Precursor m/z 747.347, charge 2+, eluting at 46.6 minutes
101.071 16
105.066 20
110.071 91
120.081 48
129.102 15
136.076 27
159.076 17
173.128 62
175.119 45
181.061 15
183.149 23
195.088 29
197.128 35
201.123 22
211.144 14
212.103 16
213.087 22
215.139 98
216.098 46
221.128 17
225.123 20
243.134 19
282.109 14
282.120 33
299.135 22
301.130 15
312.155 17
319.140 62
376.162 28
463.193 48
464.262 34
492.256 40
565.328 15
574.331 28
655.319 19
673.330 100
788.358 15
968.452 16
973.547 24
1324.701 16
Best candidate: ELSQTFDPLSGHY, probability 0.99
Modifications: none
Molecular formula: C67H96N16O23
Calculated mass: 1492.6834 Da
Intensity explained: 72%
Peptide ends: one end was not made by the enzyme
Peak assignments: y2 = 319.140, y3 = 376.162, y4 = 463.193, y6 = 673.330, y7 = 788.358, b2 = 243.134, y2-H2O = 301.130, y6-H2O = 655.319, b2-H2O = 225.123, b3-H2O = 312.155, a2 = 215.139, int. LS-CO = 173.128, int. PL-CO = 183.149, int. GH = 195.088, int. LS = 201.123, int. PL = 211.144, int. DP = 213.087, int. SQ = 216.098, int. SGH = 282.120, int. PLSGH = 492.256, imm(Q) = 101.071, imm(H) = 110.071, imm(F) = 120.081, imm(Y) = 136.076

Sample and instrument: The sample material stems from Scylla paramamosain. Digestion of the proteins employed trypsin. The instrument was Orbitrap Fusion Lumos, and the fragmentation method was HCD.